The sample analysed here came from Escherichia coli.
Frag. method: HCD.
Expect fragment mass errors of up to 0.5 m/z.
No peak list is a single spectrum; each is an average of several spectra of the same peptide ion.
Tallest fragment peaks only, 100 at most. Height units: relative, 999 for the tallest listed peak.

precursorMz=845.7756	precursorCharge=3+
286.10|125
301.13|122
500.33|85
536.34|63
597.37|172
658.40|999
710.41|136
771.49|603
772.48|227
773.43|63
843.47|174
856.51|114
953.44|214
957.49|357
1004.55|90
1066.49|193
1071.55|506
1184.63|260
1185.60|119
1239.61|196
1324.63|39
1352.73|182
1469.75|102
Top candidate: PLPGMTLNELN(+0.98)GLLNDALAPVSER (prob. 90%)
Theoretical neutral mass: 2534.3050 Da; Share of listed intensity explained: 82%; Protein match: Acetylornithine deacetylase (argE, P23908)
Fragment matches: 286.10 = y2-H2O+; 536.34 = y10++; 597.37 = b6+; 658.40 = y6+; 710.41 = b7+; 771.49 = y7+; 772.48 = y7+ iso1; 856.51 = y16++; 953.44 = b9+; 957.49 = y9+; 1066.49 = b10+; 1071.55 = y10+; 1184.63 = y11+; 1185.60 = y11+ iso1; 1469.75 = y14+